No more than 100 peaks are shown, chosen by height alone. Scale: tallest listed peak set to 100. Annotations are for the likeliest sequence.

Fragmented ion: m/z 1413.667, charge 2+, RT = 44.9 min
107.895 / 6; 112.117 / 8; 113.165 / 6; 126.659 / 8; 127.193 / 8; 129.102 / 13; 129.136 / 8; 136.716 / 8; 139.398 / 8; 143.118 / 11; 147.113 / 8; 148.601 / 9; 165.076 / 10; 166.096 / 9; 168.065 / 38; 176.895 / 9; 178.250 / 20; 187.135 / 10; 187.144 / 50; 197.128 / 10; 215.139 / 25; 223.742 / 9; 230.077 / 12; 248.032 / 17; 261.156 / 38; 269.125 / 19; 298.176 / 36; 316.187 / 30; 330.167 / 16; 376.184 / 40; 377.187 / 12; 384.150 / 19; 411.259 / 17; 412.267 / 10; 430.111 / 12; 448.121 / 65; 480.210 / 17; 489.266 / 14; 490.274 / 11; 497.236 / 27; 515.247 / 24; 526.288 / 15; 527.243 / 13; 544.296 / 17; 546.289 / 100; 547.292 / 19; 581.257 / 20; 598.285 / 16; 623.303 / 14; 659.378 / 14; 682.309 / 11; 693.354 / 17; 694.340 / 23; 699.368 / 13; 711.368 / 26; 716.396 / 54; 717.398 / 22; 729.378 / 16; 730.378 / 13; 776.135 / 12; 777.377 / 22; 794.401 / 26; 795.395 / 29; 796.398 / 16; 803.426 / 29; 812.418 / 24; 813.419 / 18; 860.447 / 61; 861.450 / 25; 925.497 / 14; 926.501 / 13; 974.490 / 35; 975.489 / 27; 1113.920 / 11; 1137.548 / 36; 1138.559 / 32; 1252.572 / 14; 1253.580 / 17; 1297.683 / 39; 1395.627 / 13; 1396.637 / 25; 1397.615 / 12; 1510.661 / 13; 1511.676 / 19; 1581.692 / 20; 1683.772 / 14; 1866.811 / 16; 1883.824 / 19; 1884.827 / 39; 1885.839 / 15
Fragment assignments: 546.289 y5 | 860.447 y9 | 716.396 y7 | 187.144 a2 | 376.184 y3 | 1884.827 y18 isotope | 261.156 y2 | 298.176 b3-H2O | 1137.548 y11 | 974.490 y10 | 1138.559 y11 isotope | 316.187 b3 | 803.426 y8 | 975.489 y10 isotope | 711.368 b7-H2O | 215.139 b2 | 861.450 y9 isotope | 812.418 b8-H2O | 717.398 y7 isotope | 1581.692 y15 | 547.292 y5 isotope | 1511.676 y14 isotope | 1883.824 y18 | 813.419 b8-H2O isotope | 411.259 b4-H2O | 1253.580 y12 isotope | 544.296 b5 | 729.378 b7 | 330.167 int TLD | 1866.811 y18-NH3 | 526.288 b5-H2O | 1885.839 y18 2nd isotope | 1252.572 y12 | 489.266 y4 | 659.378 y6 | 925.497 b9-H2O | 926.501 b9-H2O isotope | 129.102 y1-H2O | 699.368 y7-NH3 | 1395.627 y13 | 730.378 b7 isotope | 1510.661 y14 | 230.077 int DN | 377.187 y3 isotope | 197.128 b2-H2O | 147.113 y1
Leading candidate: TLTLDNATISNTADE[Methyl]DYNGSGIGIDNK
Confidence: strong
Formula: C117H188N32O49; Monoisotopic mass: 2825.3203 Da; Explained intensity: 61%; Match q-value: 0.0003; Precursor neutral mass: 2825.319 Da; Order not fixed by the main ion series: T1-L2, L4-D5, N6-A7, T8-I9, S10-T12

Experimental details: The sample under study is from Prevotella intermedia ATCC 25611 = DSM 20706. Conditions of this sample: strain: ATCC 25611. Digestion enzyme: trypsin. The spectra were recorded on Orbitrap Fusion Lumos.